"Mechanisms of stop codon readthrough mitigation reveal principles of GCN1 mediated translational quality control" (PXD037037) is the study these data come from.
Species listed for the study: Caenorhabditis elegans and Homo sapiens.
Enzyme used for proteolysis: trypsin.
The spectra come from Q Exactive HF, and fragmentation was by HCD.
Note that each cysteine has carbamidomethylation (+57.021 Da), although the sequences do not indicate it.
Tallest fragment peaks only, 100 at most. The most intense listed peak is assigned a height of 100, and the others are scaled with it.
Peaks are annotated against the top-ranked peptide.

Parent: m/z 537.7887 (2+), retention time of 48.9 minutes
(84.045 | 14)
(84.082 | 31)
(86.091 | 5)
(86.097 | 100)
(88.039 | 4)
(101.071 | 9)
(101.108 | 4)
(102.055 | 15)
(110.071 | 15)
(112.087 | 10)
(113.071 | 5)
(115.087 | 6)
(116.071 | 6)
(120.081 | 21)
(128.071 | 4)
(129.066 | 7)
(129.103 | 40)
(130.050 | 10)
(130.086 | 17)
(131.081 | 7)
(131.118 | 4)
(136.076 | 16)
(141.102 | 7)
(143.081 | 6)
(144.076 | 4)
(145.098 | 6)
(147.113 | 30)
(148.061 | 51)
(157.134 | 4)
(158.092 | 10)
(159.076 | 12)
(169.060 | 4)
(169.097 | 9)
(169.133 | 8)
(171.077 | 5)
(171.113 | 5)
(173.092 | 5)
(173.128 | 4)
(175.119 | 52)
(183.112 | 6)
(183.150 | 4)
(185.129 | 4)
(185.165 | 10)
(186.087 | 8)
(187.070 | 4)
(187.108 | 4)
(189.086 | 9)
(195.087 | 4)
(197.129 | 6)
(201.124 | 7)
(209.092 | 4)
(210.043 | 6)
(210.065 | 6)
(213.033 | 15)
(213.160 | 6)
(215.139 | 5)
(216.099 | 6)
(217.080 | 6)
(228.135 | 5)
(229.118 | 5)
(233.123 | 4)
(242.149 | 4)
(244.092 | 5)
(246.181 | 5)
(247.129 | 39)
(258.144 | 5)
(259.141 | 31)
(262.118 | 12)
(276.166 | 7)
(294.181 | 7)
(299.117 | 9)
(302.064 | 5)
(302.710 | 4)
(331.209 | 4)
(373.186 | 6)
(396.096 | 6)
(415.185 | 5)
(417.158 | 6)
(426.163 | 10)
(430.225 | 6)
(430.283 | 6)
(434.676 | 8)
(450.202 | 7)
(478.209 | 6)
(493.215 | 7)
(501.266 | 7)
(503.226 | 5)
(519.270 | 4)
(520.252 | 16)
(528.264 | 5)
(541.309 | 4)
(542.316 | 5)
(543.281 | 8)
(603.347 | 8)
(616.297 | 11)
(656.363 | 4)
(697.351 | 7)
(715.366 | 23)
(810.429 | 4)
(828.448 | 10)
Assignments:
ion	m/z
y1	148.06
y2	247.13
b2	173.09
b4	430.23
b5	501.27
b6	616.30
b7	715.37
b8	828.45
y1-H2O	130.05
y2-H2O	229.12
b7-H2O	697.35
b8-H2O	810.43
a2	145.10
int EADV	415.19
imm E-H2O	84.05
imm K-NH3	84.08
imm L/I	86.10
imm D	88.04
imm K	101.11
imm E	102.06
Possible peptides:
* ATKEADVIVE [secure]
Modified residues: none; Monoisotopic mass: 1073.5605 Da; Error: +2.2 ppm; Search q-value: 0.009; Source protein: Small ribosomal subunit protein eS25 (rps-25, P52821); Order not fixed by the main ion series: A1-T2, K3-E4